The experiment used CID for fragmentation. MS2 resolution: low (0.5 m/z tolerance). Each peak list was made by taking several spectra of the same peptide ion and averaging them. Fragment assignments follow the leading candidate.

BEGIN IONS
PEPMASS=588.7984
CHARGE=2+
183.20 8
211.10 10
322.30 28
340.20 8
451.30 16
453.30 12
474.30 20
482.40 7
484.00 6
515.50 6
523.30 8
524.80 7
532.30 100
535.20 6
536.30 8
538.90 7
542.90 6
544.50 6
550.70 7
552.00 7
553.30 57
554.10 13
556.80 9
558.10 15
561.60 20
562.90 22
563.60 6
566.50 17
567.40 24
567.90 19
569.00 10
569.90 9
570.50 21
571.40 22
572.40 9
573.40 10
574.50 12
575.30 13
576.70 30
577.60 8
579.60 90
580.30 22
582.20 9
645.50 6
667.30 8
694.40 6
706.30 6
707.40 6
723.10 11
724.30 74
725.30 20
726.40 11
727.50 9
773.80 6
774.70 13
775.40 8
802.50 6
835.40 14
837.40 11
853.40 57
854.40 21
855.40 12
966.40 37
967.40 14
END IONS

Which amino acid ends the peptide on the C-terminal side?
R, arginine.

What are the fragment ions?
y2 +FR = 322.30 | y3 +E = 451.30 | y4 +D = 566.50 | y5 +T = 667.30 | y6 +G = 724.30 | y7 +E = 853.40 | y8 +I = 966.40 | y8++ = 484.00 | y9++ +P = 532.30 | b2 +LP = 211.10 | b4 +IE = 453.30 | y6-H2O = 706.30 | y6-NH3 = 707.40 | y7-H2O = 835.40 | y9-H2O++ = 523.30 | b8-H2O = 837.40 | a2 = 183.20 | a5 = 482.40 | precursor-H2O++ = 579.60 | y6 isotope = 725.30 | y7 isotope = 854.40 | y8 isotope = 967.40

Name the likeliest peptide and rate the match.
LPIEGTDEFR
Match probability: 99%

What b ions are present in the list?
b2 and b4.

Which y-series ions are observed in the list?
y2, y3, y4, y5, y6, y7, y8 and y9.

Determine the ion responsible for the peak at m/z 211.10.
That peak, m/z 211.10, is b2: the first 2 residues (LP), charge 1+.